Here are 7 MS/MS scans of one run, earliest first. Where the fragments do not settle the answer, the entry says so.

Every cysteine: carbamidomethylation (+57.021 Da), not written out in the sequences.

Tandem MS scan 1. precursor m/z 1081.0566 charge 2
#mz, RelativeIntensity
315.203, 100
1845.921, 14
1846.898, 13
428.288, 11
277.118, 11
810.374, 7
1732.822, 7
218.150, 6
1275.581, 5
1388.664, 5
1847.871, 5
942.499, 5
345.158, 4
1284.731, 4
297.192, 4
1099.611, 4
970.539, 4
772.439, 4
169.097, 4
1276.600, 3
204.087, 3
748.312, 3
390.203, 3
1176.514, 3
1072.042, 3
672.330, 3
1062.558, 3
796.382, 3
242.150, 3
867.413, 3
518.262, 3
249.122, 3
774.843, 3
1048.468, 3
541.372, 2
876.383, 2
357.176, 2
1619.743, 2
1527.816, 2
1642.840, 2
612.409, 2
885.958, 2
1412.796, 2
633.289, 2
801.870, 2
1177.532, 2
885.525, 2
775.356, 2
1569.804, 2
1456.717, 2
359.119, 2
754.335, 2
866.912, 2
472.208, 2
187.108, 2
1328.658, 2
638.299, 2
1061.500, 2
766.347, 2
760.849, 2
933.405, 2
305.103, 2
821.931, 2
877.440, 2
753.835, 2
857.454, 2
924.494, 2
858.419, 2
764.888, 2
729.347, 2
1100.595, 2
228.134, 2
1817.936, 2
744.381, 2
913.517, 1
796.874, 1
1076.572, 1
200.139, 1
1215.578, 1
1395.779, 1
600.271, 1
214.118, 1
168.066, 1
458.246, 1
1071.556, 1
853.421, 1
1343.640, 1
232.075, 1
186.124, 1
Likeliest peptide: FELQDDQGKDVICALIPAK isolated at M+1 99%
Stretches of unproven order: F1-E2, A18-K19
Ion assignments:
ion	m/z
int PA	169.097
int GK	186.124
y2-18	200.139
y2	218.150
int CA	232.075
int LQ	242.150
a2	249.122
b2	277.118
y3-18	297.192
y3	315.203
int ICA	345.158
int LQD	357.176
int QDD	359.119
b3	390.203
y4	428.288
int ICAL	458.246
b4	518.262
y5	541.372
y6	612.409
b5	633.289
b11^2	638.299
b6	748.312
b13-17^2	766.347
y7	772.439
b13^2	774.843
b14-17^2	801.870
b14^2	810.374
y15^2	821.931
b15^2	866.912
b15^2 isotope	867.413
b7	876.383
y16-17^2	877.440
y8	885.525
y16^2	885.958
b8	933.405
y17^2	942.499
b9	1061.500
p-18^2	1071.556
p-17^2	1072.042
y10	1099.611
b10	1176.514
b11	1275.581
y12	1284.731
b12	1388.664
y13-17	1395.779
y13	1412.796
y14	1527.816
b14	1619.743
y15	1642.840
b15	1732.822
b16	1845.921

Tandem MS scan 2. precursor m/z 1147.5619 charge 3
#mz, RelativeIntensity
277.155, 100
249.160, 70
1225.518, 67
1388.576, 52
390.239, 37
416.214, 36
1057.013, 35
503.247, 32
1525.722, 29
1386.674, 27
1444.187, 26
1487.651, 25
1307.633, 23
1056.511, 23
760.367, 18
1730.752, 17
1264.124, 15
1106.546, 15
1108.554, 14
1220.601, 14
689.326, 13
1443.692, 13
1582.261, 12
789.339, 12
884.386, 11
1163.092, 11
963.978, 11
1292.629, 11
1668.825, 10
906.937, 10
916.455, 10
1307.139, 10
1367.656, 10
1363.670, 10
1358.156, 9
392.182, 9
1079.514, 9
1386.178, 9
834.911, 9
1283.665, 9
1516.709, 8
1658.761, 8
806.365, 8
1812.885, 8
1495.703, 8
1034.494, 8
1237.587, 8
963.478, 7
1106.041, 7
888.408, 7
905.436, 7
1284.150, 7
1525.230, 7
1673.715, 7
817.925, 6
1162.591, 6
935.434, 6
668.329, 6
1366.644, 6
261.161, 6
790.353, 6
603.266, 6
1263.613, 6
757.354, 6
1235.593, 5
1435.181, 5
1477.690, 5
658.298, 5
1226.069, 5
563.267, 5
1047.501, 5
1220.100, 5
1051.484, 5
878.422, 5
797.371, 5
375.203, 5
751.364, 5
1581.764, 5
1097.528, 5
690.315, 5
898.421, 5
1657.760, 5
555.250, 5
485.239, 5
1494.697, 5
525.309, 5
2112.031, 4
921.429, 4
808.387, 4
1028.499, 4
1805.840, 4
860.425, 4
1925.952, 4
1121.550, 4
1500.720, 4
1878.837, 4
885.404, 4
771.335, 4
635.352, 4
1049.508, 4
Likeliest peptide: IYLYDGTSSDLVGEIGSPAHAGGVYGVAWSPDGK isolated at M+2 99%
Stretches of unproven order: I1-Y2, G6-T7, G13-E14, P18-A19, G23-V24, G26-V27, P31-K34
Ion assignments:
ion	m/z
a2	249.160
b2	277.155
b3	390.239
int LYD	392.182
y4	416.214
y5-18	485.239
y5	503.247
int YLYD	555.250
b5	668.329
y6	689.326
y7	760.367
b7-18	808.387
y17^2	834.911
y18^2	878.422
y19-17^2	898.421
y19^2	906.937
y9	916.455
y20^2	963.478
y20^2 isotope	963.978
y22-18^2	1047.501
y22^2	1056.511
y22^2 isotope	1057.013
y10	1079.514
y23-17^2	1097.528
y23^2	1106.041
y23^2 isotope	1106.546
y24^2	1162.591
y24^2 isotope	1163.092
y25^2	1220.100
y25^2 isotope	1220.601
y12	1235.593
y26^2	1263.613
y26^2 isotope	1264.124
y13	1292.629
y27^2	1307.139
y27^2 isotope	1307.633
y14	1363.670
b13-18	1366.644
b13-18 isotope	1367.656
y29^2	1386.178
y29^2 isotope	1386.674
y30-17^2	1435.181
y30^2	1443.692
y30^2 isotope	1444.187
b14-18	1495.703
y15	1500.720
y31-17^2	1516.709
y31^2	1525.230
y31^2 isotope	1525.722
y32^2	1581.764
y32^2 isotope	1582.261
y17	1668.825
y19	1812.885
y20	1925.952
y22	2112.031

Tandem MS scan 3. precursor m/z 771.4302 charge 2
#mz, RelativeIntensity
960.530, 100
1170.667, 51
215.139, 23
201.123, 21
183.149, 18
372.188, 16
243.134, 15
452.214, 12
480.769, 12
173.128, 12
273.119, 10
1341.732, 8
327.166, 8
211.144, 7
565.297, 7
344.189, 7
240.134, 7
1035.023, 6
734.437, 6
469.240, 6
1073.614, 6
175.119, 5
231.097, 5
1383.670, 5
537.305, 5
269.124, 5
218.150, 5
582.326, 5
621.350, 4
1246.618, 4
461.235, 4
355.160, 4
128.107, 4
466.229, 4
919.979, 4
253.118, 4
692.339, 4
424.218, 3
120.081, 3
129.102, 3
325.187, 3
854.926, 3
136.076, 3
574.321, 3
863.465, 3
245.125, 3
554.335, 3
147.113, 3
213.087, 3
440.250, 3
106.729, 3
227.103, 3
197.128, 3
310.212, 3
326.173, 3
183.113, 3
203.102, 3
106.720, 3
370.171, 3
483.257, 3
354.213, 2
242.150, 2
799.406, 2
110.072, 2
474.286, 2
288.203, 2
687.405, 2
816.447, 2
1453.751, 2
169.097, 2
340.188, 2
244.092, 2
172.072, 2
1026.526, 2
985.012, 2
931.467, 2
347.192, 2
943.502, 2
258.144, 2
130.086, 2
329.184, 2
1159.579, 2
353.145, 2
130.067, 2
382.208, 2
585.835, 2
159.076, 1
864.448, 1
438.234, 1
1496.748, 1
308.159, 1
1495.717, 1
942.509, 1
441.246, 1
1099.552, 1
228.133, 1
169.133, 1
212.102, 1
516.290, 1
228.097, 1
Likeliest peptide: VTGNPLPEIFWLR 75%
Ion assignments:
ion	m/z
immonium F	120.081
int TG	159.076
int GN	172.072
a2	173.128
y1	175.119
b2-18	183.113
int PL-28	183.149
b2	201.123
int PL	211.144
int NP	212.102
int EI-28	215.139
int PE	227.103
b3-18	240.134
int EI	243.134
b3	258.144
int GNP	269.124
int TGN	273.119
y2	288.203
int NPL	325.187
int LPE	340.188
b4-17	355.160
int TGNP	370.171
b4	372.188
int GNPL	382.208
a5	441.246
b5-17	452.214
b5	469.240
y3	474.286
y7^2	480.769
b6-17	565.297
b6	582.326
y9^2	585.835
y4	621.350
y5	734.437
y7-17	943.502
y7	960.530
y8	1073.614
y9	1170.667
y11	1341.732

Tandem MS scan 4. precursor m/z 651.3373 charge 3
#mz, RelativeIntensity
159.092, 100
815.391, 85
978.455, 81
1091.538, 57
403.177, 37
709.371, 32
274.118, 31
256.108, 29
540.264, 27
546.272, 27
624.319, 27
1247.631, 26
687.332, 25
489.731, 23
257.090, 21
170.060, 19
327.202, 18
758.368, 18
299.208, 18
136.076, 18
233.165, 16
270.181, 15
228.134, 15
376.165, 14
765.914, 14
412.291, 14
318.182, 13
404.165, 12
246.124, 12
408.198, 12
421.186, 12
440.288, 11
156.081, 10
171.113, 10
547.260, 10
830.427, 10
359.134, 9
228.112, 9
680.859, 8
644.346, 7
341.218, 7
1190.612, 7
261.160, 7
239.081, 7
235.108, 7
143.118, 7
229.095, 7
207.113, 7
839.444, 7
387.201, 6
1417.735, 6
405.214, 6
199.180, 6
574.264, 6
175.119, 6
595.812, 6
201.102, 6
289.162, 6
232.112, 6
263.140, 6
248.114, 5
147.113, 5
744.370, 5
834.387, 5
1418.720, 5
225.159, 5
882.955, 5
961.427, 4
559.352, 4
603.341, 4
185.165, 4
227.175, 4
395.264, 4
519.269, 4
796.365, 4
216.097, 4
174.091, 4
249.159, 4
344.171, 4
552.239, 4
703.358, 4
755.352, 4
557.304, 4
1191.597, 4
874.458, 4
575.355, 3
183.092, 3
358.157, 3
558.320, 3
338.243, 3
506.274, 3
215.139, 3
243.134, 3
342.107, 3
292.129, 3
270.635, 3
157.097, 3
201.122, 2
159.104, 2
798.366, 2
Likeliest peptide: WSFLGLGVLYGAFHNNR isolated at M+1 99%
Stretches of unproven order: H14-N15
Ion assignments:
ion	m/z
immonium Y	136.076
int LG-28	143.118
int GV	157.097
immonium W	159.092
int LG	171.113
y1	175.119
int SF-28	207.113
int GLG	228.134
int NN	229.095
int FL-28	233.165
int SF	235.108
a2	246.124
b2-18	256.108
int FL	261.160
int LGV	270.181
y4^2	270.635
b2	274.118
y2	289.162
int YGA	292.129
int FLG	318.182
int GLGV	327.202
int LGLG	341.218
y5^2	344.171
b3-18	403.177
int SFLG	405.214
y7^2	408.198
b3	421.186
y8^2	489.731
y4	540.264
y9^2	546.272
y10^2	595.812
y11^2	624.319
y12^2	680.859
y5	687.332
y13^2	709.371
y6	758.368
y14^2	765.914
y7-17	798.366
y7	815.391
y15^2	839.444
y16-17^2	874.458
y16^2	882.955
y8-17	961.427
y8	978.455
y9	1091.538
y10	1190.612
y11	1247.631
y13	1417.735

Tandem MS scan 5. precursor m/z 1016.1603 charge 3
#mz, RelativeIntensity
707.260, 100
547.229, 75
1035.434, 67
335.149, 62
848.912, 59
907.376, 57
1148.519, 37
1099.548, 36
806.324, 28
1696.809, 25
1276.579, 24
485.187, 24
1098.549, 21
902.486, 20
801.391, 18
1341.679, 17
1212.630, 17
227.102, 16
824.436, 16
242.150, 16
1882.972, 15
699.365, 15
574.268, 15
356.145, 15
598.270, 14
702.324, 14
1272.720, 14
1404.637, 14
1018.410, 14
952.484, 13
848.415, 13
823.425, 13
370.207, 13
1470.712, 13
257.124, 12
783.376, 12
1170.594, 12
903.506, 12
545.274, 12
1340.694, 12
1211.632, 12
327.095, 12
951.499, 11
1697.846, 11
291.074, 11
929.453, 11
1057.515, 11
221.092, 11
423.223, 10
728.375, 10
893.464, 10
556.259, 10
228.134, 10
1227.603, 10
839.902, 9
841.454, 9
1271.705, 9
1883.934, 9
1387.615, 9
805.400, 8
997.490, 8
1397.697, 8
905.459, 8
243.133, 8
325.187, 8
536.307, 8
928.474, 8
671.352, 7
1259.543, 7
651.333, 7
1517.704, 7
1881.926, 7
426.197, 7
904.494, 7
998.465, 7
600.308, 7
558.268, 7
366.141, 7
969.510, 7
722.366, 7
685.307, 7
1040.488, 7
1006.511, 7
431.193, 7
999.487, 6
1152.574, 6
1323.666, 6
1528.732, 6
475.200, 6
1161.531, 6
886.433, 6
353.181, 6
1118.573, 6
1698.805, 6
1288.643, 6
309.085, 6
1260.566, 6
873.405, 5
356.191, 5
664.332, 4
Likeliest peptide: GTGMQVQVQQLGLGMLQQIQTVCPDCR isolated at M+1 99%
Stretches of unproven order: G1-Q5, G14-M15, P24-D25, C26-R27
Ion assignments:
ion	m/z
int QV	228.134
int QL	242.150
int QQ	257.124
y2	335.149
int QVQ	356.191
int QQL	370.207
b5	475.200
y4	547.229
b6-18	556.259
b6	574.268
b7-17	685.307
b7	702.324
y5	707.260
b8-18	783.376
b8	801.391
y6	806.324
y7	907.376
b9	929.453
y8-17	1018.410
y8	1035.434
b10-17	1040.488
b10	1057.515
y9	1148.519
b11-18	1152.574
b11	1170.594
b12	1227.603
y10-17	1259.543
y10	1276.579
b13-17	1323.666
b13	1340.694
y23-17^2	1341.679
y11-17	1387.615
y11	1404.637
y12	1517.704

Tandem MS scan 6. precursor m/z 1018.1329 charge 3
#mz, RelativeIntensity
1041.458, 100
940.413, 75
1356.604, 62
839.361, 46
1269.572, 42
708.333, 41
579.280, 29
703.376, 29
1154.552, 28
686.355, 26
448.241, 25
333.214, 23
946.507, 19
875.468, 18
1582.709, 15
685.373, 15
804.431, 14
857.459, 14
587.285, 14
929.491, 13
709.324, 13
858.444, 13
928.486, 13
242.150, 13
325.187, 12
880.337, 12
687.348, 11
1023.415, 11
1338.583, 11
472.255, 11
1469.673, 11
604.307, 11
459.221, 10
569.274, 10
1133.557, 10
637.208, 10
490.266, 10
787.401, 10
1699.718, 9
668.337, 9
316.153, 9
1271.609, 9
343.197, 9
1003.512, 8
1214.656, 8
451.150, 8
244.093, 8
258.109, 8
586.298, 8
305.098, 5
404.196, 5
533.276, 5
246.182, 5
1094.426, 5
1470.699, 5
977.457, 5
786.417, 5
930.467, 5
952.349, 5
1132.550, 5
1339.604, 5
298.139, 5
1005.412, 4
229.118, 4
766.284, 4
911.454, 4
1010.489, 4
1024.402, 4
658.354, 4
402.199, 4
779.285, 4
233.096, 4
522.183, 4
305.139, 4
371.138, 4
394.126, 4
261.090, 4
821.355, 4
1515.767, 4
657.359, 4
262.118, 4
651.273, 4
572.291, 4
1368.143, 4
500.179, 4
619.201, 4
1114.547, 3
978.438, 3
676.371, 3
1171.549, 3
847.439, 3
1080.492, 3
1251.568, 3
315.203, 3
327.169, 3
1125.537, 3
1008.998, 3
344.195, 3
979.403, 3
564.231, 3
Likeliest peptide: GLATFNVTAAGEGYDDLSDLTTMEMDSVK isolated at M+1 99%
Stretches of unproven order: G1-A3, G13-Y14, V28-K29
Ion assignments:
ion	m/z
int DL	229.118
int TM	233.096
b3	242.150
int GEG	244.093
y2	246.182
int AGE	258.109
int ME	261.090
int FN	262.118
int DLS-18	298.139
y3-18	315.203
int DLS	316.153
b4-18	325.187
y3	333.214
b4	343.197
int YDD	394.126
y4	448.241
int GYDD	451.150
b5-18	472.255
b5	490.266
y5	579.280
b6-18	586.298
b6-17	587.285
b6	604.307
b7-18	685.373
b7-17	686.355
b7	703.376
y6	708.333
b8-18	786.417
b8-17	787.401
b8	804.431
y7-18	821.355
y7	839.361
b9-18	857.459
b9-17	858.444
b9	875.468
b10-18	928.486
b10-17	929.491
y8	940.413
b10	946.507
b11	1003.512
y9	1041.458
b12-18	1114.547
b12	1132.550
b12 isotope	1133.557
y10	1154.552
y11-18	1251.568
y11	1269.572
y12-18	1338.583
y12	1356.604
y13	1469.673
b16	1582.709
y15	1699.718

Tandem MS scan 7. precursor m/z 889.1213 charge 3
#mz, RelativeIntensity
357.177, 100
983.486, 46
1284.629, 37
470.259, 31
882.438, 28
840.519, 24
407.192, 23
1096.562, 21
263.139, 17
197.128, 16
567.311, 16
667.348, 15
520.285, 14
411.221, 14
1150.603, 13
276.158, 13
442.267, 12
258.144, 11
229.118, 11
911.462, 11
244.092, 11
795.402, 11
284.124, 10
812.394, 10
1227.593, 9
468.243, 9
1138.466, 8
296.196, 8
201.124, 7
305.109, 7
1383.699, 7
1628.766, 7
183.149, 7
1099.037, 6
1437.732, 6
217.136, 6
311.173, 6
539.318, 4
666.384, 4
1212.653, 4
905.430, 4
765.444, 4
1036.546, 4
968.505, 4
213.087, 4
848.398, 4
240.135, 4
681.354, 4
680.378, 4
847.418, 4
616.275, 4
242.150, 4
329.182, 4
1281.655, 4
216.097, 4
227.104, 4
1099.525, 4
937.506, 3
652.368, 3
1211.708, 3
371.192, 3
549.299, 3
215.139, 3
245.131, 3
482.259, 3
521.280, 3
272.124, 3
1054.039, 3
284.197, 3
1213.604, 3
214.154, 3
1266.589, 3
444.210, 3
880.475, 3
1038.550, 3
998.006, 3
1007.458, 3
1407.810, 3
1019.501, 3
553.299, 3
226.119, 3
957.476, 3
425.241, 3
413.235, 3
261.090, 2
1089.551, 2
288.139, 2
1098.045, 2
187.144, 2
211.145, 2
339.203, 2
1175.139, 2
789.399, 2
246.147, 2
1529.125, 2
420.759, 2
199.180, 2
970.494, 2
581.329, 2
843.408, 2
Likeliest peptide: LDQIPVVDGVGGMVGMLTSQFLMEK isolated at M+1 99%
Stretches of unproven order: L1-D2, E24-K25
Ion assignments:
ion	m/z
int IP-28	183.149
int LT-28	187.144
int PV	197.128
a2	201.124
int IP	211.145
int QI-28	214.154
int LT	215.139
int SQ	216.097
int ML-28	217.136
b2	229.118
int QI	242.150
int DQ	244.092
int ML	245.131
y2-18	258.144
int ME	261.090
int VDG	272.124
y2	276.158
int GMV	288.139
int PVV	296.196
a3	329.182
int QIP	339.203
b3	357.177
int VVDG	371.192
y3	407.192
int PVVD	411.221
a4	442.267
int PVVDG	468.243
b4	470.259
y4	520.285
a5	539.318
b5-18	549.299
b5	567.311
b6	666.384
y5	667.348
b7	765.444
y6	795.402
b8	880.475
y7	882.438
b9	937.506
y8	983.486
y21-17^2	1089.551
y9	1096.562
y21^2	1098.045
b12	1150.603
y10	1227.593
b13	1281.655
y11	1284.629
y12	1383.699
b15	1437.732
y15	1628.766

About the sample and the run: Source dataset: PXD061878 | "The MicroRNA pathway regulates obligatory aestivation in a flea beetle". The biological material was derived from Psylliodes chrysocephalus. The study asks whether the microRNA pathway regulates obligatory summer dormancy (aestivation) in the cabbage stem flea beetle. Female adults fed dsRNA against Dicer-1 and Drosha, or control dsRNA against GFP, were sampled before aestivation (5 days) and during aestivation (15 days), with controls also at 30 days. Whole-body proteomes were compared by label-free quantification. Sample details: material: whole body, adult females (pool of 4). The proteins underwent trypsin digestion. The peptide ions were fragmented by HCD; the mass spectrometer was Q Exactive.